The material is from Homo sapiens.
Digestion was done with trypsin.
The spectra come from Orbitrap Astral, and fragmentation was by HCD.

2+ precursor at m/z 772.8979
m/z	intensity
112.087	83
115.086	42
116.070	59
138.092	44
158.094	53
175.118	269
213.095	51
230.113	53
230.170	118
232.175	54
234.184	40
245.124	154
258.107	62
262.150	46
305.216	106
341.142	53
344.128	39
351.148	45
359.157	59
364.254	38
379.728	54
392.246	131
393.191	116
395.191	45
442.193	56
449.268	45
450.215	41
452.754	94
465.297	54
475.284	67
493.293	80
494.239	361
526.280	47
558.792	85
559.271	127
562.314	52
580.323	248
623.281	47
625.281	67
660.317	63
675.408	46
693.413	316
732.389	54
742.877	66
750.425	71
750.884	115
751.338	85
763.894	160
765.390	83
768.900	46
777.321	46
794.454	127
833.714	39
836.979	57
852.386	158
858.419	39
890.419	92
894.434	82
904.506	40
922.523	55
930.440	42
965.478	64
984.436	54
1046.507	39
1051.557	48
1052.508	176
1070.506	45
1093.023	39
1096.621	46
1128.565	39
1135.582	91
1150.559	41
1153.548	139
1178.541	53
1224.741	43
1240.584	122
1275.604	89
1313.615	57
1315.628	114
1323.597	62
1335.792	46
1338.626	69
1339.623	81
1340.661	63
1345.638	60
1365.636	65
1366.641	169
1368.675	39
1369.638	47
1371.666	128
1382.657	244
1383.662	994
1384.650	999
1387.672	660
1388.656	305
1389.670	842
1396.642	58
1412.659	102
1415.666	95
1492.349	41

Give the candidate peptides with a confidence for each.
(+304.21)-STSITQETMSR
Conf.: 0.99

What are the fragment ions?
m/z 494.239: y4+
m/z 693.413: b4+
m/z 175.118: y1+
m/z 580.323: b3+
m/z 1052.508: y9+
m/z 763.894: p-H2O++
m/z 852.386: y7+
m/z 245.124: y2-NH3+
m/z 1153.548: y10+
m/z 392.246: b1+
m/z 794.454: b5+
m/z 393.191: y3+
m/z 305.216: intact tag
m/z 1135.582: b8-NH3+
m/z 751.338: y6+
m/z 112.087: immonium R-NH3
m/z 493.293: b2+
m/z 475.284: b2-H2O+
m/z 965.478: y8+
m/z 359.157: int(TQE)
m/z 922.523: b6+
m/z 465.297: a2+
m/z 158.094: y1-NH3+
m/z 341.142: int(TQE-H2O)
m/z 562.314: b3-H2O+
m/z 1051.557: b7+
m/z 623.281: y5+
m/z 262.150: y2+
m/z 904.506: b6-H2O+
m/z 364.254: a1+

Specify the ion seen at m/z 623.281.
The annotation at m/z 623.281 is y5+, which stands for the last 5 residues (ETMSR), charge 1+.